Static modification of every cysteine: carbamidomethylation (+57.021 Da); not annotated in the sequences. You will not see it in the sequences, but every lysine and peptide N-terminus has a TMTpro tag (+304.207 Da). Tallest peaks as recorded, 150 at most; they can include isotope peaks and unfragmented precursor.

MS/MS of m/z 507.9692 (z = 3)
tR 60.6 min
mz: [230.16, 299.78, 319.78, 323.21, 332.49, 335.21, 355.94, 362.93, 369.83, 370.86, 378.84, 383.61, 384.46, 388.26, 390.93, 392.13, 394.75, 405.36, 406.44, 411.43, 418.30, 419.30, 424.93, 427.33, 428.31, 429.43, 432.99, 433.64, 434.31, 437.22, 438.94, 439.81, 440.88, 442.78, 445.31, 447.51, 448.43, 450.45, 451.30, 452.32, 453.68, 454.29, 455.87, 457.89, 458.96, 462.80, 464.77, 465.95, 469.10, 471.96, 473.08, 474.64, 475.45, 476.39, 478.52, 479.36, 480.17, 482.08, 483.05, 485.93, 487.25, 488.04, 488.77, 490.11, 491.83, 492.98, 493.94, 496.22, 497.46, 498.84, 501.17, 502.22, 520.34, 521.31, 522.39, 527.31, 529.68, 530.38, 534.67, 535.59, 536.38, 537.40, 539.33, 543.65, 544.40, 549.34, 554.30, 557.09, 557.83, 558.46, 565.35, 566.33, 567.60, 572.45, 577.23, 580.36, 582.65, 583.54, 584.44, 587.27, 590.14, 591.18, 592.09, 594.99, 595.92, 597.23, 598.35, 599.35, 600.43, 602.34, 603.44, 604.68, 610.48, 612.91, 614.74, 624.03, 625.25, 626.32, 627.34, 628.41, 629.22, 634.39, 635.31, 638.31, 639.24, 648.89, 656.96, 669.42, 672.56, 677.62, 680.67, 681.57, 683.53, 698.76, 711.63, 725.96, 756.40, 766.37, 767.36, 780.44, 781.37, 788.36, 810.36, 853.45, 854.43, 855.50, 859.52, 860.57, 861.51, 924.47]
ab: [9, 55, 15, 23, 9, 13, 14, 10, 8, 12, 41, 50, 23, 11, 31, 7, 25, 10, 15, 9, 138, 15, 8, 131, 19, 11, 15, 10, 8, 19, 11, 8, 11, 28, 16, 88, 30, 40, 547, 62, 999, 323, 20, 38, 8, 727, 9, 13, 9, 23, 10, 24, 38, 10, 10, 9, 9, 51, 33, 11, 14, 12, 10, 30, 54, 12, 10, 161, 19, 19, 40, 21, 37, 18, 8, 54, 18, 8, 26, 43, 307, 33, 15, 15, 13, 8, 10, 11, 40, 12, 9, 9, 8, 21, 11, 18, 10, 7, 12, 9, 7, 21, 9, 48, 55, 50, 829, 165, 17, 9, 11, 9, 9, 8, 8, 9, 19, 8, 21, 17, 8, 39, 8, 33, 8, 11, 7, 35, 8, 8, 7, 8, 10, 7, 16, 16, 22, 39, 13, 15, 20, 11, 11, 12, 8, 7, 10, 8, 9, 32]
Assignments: 451.30 (y1); 598.35 (y2); 669.42 (y3); 756.40 (y4); 378.84 (y4(2+)); 442.78 (y5(2+)); 638.31 (b3); 766.37 (b4); 427.33 (b5(2+)); 924.47 (b6); 462.80 (b6(2+)); 536.38 (b7(2+)); 418.30 (b5-18(2+)); 453.68 (b6-18(2+)); 452.32 (y1 13C); 599.35 (y2 13C); 639.24 (b3 13C); 767.36 (b4 13C)
Top hit: SFVQSAFK
Match confidence: 98%
Modified residues: only the fixed ones; Calculated mass: 1520.8848 Da; Precursor mass error: +0.6 ppm; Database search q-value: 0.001; Taxon: Homo sapiens; Precursor neutral mass: 1520.886 Da; Residues whose order the peaks leave open: S1-V3

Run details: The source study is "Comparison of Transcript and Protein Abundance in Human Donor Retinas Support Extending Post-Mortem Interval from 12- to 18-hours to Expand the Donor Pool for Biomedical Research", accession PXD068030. Species of origin: Homo sapiens. Sample conditions: material: retina (macular punch inferior to fovea); mixed in multiplex: post-mortem interval 12 h and 18 h, 7 donors; fraction: high pH fraction 35% acetonitrile. Digest: trypsin. Run on Orbitrap Eclipse, fragmented with CID. Fragment masses are of low resolution, good to about 0.5 m/z.